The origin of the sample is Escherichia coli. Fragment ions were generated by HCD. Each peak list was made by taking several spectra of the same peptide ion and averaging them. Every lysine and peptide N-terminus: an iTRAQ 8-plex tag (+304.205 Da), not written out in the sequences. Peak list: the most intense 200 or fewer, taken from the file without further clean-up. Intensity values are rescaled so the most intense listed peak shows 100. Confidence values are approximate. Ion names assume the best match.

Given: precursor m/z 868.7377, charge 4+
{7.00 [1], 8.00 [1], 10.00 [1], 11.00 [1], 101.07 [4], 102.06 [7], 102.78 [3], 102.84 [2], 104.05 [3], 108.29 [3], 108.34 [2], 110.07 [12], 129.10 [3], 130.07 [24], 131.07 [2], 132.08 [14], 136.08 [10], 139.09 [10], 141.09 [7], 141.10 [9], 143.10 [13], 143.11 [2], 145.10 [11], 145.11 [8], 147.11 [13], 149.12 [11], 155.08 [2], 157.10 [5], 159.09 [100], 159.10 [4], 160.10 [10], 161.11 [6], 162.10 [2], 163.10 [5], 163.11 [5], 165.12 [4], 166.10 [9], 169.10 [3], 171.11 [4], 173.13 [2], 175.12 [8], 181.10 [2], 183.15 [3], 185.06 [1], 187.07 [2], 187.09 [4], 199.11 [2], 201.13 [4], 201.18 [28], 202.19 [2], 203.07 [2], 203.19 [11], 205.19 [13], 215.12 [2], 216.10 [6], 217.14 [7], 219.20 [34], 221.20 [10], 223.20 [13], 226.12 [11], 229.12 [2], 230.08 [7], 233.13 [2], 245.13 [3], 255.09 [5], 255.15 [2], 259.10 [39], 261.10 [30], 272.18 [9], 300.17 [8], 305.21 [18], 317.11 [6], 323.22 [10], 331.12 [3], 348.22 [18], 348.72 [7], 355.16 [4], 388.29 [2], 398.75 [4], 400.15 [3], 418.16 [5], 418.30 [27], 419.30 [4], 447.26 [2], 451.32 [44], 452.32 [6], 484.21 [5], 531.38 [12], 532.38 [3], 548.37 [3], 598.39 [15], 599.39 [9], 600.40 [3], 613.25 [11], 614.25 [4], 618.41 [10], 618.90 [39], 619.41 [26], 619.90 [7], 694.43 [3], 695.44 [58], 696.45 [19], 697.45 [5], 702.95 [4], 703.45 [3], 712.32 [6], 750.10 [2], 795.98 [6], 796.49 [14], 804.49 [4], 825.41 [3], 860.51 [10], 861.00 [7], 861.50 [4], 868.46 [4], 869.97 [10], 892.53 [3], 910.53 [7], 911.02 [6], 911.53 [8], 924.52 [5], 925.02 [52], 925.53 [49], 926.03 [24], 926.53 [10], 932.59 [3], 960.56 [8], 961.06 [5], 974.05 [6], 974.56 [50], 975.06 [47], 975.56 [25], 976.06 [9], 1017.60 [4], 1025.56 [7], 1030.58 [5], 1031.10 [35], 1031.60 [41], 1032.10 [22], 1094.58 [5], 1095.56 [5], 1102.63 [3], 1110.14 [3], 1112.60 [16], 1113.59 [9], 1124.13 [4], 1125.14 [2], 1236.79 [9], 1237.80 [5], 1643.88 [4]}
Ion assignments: 451.32 = y1 +K, 598.39 = y2 +F, 695.44 = y3 +P, 348.22 = y3(2+), 796.49 = y4 +T, 398.75 = y4(2+), 910.53 = y5 +N, 1025.56 = y6 +N(deam), 1112.60 = y7 +S, 418.30 = b1 +L, 531.38 = b2 +L, 618.41 = b3 +S, 804.49 = b4 +W, 1236.79 = b5 +K, 618.90 = b5(2+), 702.95 = b7(2+) +PA, 795.98 = b9(2+) +GE, 860.51 = b10(2+) +E, 925.02 = b11(2+) +E, 974.56 = b12(2+) +V, 1031.10 = b13(2+) +L, 1124.13 = b14(2+) +W, 892.53 = y5-18, 447.26 = y5-17(2+), 1094.58 = y7-18, 1095.56 = y7-17, 694.43 = b7-17(2+), 141.10 = internal PA-28, 169.10 = internal PA, 171.11 = internal TP-28, 173.13 = internal LS-28, 181.10 = internal TP-18, 185.06 = internal SN(deam)-18, 187.07 = internal GE, 199.11 = internal TP, 201.13 = internal LS, 203.07 = internal SN(deam), 216.10 = internal NT, 217.14 = internal PF-28, 226.12 = internal PAG, 229.12 = internal EV, 230.08 = internal N(deam)N, 245.13 = internal PF, 259.10 = internal EE, 272.18 = internal LW-28, 300.17 = internal LW, 317.11 = internal SN(deam)N, 331.12 = internal N(deam)NT, 355.16 = internal PAGE, 418.16 = internal SN(deam)NT, 484.21 = internal PAGEE, 613.25 = internal PAGEEE, 102.06 = imm E, 159.09 = imm W, 305.21 = tag ion, 160.10 = imm W 13C, 348.72 = y3(2+) 13C, 419.30 = b1 13C, 452.32 = y1 13C, 532.38 = b2 13C, 599.39 = y2 13C, 600.40 = y2 13C2, 614.25 = internal PAGEEE 13C, 619.41 = b5(2+) 13C, 619.90 = b5(2+) 13C2, 696.45 = y3 13C, 697.45 = y3 13C2, 703.45 = b7(2+) 13C, 861.00 = b10(2+) 13C, 861.50 = b10(2+) 13C2, 925.53 = b11(2+) 13C, 926.03 = b11(2+) 13C2, 926.53 = b11(2+) 13C3, 975.06 = b12(2+) 13C, 975.56 = b12(2+) 13C2, 976.06 = b12(2+) 13C3, 1031.60 = b13(2+) 13C, 1032.10 = b13(2+) 13C2, 1113.59 = y7 13C, 1237.80 = b5 13C
ID: LLSWKPAGEEEVLWLSN(deam)NTPFK
Assignment confidence: 65%
Next best: LLSWKPAGEEEVLWLSNN(deam)TPFK, probability 35%
The peaks do not settle the modification site.
Species: Escherichia coli